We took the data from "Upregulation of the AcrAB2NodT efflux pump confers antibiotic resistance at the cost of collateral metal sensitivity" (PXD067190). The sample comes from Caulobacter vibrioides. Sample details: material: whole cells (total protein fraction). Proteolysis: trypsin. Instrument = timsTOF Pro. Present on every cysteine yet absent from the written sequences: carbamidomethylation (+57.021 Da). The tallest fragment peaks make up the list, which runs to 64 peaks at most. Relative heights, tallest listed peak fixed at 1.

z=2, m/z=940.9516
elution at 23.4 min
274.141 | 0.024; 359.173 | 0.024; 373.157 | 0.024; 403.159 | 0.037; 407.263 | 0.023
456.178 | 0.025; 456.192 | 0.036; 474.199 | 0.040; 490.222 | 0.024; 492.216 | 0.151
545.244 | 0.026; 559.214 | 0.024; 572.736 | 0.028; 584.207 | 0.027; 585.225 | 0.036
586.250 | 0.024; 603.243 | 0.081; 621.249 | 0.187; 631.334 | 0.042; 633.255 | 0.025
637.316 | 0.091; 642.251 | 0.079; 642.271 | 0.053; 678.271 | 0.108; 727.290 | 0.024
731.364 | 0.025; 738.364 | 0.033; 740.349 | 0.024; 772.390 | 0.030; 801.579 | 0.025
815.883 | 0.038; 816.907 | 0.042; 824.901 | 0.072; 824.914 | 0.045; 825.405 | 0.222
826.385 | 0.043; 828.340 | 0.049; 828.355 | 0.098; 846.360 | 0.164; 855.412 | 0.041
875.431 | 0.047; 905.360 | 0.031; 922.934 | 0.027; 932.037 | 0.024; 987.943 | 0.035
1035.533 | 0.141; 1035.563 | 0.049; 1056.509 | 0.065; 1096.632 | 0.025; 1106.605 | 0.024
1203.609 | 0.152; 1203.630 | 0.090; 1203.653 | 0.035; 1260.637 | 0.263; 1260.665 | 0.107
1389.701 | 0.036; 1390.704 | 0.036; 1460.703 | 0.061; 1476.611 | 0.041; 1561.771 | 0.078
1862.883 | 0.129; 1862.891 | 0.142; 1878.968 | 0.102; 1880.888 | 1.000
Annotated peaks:
m/z 407.263: y3 +IFK
m/z 637.316: y5 +DD
m/z 738.364: y6 +T
m/z 825.405: y7 +S
m/z 1035.533: y9 +PI
m/z 1203.630: y11 +PA
m/z 1260.637: y12 +G
m/z 1389.701: y13 +E
m/z 1460.703: y14 +A
m/z 1561.771: y15 +T
m/z 824.901: y16²⁺ +S
m/z 875.431: y17²⁺ +T
m/z 492.216: b5
m/z 621.249: b6 +E
m/z 678.271: b7 +G
m/z 846.360: b9 +PA
m/z 1056.509: b11 +PI
m/z 772.390: y15-H2O²⁺
m/z 403.159: b4-H2O
m/z 474.199: b5-H2O
m/z 603.243: b6-H2O
m/z 828.355: b9-H2O
m/z 1880.888: parent
m/z 1390.704: y13+i
ID: MTSTAEGPAPISTDDIFK (confidence 0.99)
Formula: C81H129N19O30S
Theoretical neutral mass: 1879.8873 Da
Precursor mass error: +0.7 ppm
Backbone bonds with an ion: 12 of 17
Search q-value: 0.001
Protein: Glutathione-dependent peroxiredoxin (B7Z12_06055, A0A258DA02)
Position in protein: 15-32
Protein's organism: Caulobacter vibrioides
Neutral mass: 1879.889 Da
Order taken from the database: P8-A9, P10-I11, I16-K18